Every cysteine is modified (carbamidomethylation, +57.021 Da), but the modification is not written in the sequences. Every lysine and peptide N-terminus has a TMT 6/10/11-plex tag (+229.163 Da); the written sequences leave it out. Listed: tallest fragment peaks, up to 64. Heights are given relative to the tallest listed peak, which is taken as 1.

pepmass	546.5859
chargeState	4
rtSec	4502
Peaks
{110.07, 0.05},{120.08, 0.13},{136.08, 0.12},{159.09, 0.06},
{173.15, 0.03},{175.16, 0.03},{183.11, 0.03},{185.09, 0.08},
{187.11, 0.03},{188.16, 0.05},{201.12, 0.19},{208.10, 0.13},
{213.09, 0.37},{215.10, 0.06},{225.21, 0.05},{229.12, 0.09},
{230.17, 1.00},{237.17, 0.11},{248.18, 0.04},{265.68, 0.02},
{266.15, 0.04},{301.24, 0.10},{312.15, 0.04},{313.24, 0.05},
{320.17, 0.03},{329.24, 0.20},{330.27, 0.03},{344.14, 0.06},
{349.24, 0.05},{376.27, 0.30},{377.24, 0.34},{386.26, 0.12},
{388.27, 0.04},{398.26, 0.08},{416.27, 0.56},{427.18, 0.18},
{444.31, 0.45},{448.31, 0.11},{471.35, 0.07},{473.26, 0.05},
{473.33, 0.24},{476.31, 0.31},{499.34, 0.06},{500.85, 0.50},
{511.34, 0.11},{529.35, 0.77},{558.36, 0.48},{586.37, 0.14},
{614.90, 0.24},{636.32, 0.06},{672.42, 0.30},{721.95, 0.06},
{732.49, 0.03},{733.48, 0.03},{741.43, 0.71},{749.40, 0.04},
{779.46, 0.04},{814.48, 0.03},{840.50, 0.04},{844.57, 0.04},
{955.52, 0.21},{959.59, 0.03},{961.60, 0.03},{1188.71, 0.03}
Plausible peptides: {"VSLPDVDLDLKGPK": 0.99}
Mods: only the fixed ones
Chemical formula: C91[13C]12H174N19[15N]3O28
Mass error: -1.7 ppm
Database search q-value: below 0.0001
Protein match: AHNAK nucleoprotein (Ahnak, E9Q616)
Protein positions: 1066-1079
Measured neutral mass: 2182.314 Da
Order taken from the database: none
Fragment ions: {"183.11": "internal SL-H2O", "185.09": "internal PD-CO", "187.11": "internal DV-CO", "201.12": "internal SL", "213.09": "internal PD", "215.10": "internal DV", "229.12": "internal DL", "230.17": "cleaved tag", "237.17": "y2^2+", "265.68": "y3^2+", "301.24": "a1", "312.15": "internal PDV", "329.24": "b1", "344.14": "internal DLD", "376.27": "y1", "388.27": "a2", "398.26": "b2-H2O", "416.27": "b2", "427.18": "internal PDVD", "444.31": "y4^2+", "471.35": "internal LK", "473.33": "y2", "500.85": "y5^2+", "511.34": "b3-H2O", "529.35": "b3", "558.36": "y6^2+", "586.37": "internal DLK", "614.90": "y7^2+", "672.42": "y8^2+", "721.95": "y9^2+", "741.43": "b5", "779.46": "y10^2+", "840.50": "b6", "955.52": "b7"}

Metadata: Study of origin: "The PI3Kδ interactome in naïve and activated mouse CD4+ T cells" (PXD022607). Sampled organism(s): Mus musculus. Conditions of this sample: material: CD4+ T cell blasts; extract: streptavidin affinity purification; mixed: p110δ-AviTag vs control pull-down, unstimulated vs TCR-stimulated. Enzymatic digestion was performed using trypsin. Instrument = Q Exactive Plus; fragmentation = HCD.